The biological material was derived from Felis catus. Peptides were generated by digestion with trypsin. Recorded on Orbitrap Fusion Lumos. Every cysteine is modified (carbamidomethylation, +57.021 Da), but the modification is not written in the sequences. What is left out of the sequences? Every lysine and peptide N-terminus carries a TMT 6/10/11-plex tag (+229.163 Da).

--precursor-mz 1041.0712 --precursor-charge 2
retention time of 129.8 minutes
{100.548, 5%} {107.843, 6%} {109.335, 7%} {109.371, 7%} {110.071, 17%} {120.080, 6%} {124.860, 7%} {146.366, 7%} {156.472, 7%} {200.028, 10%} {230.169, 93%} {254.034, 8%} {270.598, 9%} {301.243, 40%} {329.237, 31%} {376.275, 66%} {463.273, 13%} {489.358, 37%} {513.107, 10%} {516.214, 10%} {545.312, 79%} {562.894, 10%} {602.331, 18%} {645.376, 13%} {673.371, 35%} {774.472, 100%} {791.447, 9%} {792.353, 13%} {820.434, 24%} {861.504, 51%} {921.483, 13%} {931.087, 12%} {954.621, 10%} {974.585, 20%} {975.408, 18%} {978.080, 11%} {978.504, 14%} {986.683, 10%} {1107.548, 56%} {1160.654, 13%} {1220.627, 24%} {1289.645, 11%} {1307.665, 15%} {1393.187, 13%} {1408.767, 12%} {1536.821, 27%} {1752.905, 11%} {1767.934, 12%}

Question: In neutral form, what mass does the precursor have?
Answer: 2080.128 Da [(m/z − 1.00728) × 2].

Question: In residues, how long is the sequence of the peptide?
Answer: 16 residues.

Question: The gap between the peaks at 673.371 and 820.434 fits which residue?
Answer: The two peaks differ by 147.063; this matches phenylalanine (F), residue mass 147.068.

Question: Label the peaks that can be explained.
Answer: y1 +K = 376.275 | y2 +I = 489.358 | y5 +PGM = 774.472 | y6 +S = 861.504 | y7 +I = 974.585 | y9 +GE = 1160.654 | y11 +FT = 1408.767 | y13 +GA = 1536.821 | y15 +TN(deam) = 1752.905 | b1 +V = 329.237 | b3 +TN(deam) = 545.312 | b4 +G = 602.331 | b5 +A = 673.371 | b6 +F = 820.434 | b7 +T = 921.483 | b8 +G = 978.504 | b9 +E = 1107.548 | b10 +I = 1220.627 | b11 +S = 1307.665 | b11-18 = 1289.645 | a1 = 301.243 | a5 = 645.376 | imm F = 120.080 | intact tag = 230.169

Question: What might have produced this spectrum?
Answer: VTN(deam)GAFTGEISPGMIK (confident, 98%)

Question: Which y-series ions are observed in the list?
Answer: y1, y2, y5, y6, y7, y9, y11, y13 and y15.

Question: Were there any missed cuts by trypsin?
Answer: None were missed.